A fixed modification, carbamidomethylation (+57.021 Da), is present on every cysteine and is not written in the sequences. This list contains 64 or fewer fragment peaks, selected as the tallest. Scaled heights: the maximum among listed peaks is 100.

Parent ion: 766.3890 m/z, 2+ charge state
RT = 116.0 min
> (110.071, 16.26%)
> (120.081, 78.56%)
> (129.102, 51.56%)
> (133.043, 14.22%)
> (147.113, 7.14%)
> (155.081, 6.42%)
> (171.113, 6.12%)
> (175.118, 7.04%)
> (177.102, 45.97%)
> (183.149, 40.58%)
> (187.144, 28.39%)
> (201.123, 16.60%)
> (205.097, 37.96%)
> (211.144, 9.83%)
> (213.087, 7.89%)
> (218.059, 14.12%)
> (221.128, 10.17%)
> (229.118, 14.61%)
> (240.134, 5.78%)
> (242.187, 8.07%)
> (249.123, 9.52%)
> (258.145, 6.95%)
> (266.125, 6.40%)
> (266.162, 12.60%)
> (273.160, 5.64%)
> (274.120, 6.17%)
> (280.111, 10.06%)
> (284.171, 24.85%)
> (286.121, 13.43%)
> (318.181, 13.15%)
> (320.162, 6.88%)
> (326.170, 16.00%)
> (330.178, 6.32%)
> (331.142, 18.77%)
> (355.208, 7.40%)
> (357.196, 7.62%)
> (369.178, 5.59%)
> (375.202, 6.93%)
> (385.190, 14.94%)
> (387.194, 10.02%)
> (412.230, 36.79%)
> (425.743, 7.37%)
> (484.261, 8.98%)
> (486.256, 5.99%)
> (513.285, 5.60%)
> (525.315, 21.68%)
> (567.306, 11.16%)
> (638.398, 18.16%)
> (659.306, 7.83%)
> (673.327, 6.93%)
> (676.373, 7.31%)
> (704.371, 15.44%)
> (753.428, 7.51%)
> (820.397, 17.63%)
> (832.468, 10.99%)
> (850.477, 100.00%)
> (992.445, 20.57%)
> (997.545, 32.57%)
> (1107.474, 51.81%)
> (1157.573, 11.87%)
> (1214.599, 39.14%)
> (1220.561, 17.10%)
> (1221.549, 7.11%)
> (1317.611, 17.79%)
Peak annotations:
y1 +K	147.11
y2 +H	284.17
y3 +A	355.21
y4 +G	412.23
y5 +I	525.32
y6 +I	638.40
y7 +D	753.43
y8 +P	850.48
y8++	425.74
y9 +F	997.55
y10 +C	1157.57
y11 +G	1214.60
b2 +GF	205.10
b3 +L	318.18
b4 +G	375.20
y1-H2O	129.10
y2-H2O	266.16
y8-H2O	832.47
a2	177.10
int. LG	171.11
int. DI-CO	201.12
int. PD	213.09
int. GC	218.06
int. DI	229.12
int. GAH	266.13
int. PDI	326.17
int. LGC	331.14
immonium H	110.07
immonium F	120.08
immonium C(cam)	133.04
Peptide matches:
1) GFLGCFPDIIGAHK (0.99)
Chemical formula: C71H106N18O18S; Precursor mass error: -1.2 ppm; Residues whose order the peaks leave open: G1-F2
Probably mixed in: TIPIDGDFFSYTR [z=2] - y1 175.12, y5 673.33, y6 820.40, y8 992.45, y9 1107.47, y10 1220.56, y11 1317.61

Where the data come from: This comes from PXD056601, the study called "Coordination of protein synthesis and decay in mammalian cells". Sample organism: Mus musculus. Protease used: trypsin. Recorded with HCD fragmentation (instrument: Orbitrap Exploris 480).